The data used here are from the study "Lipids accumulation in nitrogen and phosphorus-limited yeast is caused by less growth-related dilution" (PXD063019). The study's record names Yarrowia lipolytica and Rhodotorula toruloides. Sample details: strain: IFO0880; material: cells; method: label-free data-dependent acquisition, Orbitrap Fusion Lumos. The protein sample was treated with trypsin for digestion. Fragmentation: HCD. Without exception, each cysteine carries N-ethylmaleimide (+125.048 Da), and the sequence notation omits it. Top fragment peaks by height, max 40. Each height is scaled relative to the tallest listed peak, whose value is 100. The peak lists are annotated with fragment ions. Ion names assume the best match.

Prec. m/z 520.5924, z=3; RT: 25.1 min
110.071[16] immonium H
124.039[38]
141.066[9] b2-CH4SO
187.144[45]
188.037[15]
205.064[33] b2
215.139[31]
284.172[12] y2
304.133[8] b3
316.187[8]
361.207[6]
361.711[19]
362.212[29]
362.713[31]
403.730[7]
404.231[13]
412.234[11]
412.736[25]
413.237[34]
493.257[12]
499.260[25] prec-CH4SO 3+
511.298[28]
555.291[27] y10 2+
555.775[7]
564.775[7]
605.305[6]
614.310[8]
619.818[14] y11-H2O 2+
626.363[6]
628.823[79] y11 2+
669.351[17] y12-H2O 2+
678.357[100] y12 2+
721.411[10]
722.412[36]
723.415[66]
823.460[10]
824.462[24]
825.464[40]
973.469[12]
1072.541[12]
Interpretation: GM(+15.99)VFGREPEGTVHK
Certainty: probable
Alternative assignments: none in contention
PTMs: oxidation on M2
Elemental formula: C67H106N20O21S
Precursor error: -0.5 ppm
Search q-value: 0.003
Order not shown by the fragments: G1-M2, G5-V12, H13-K14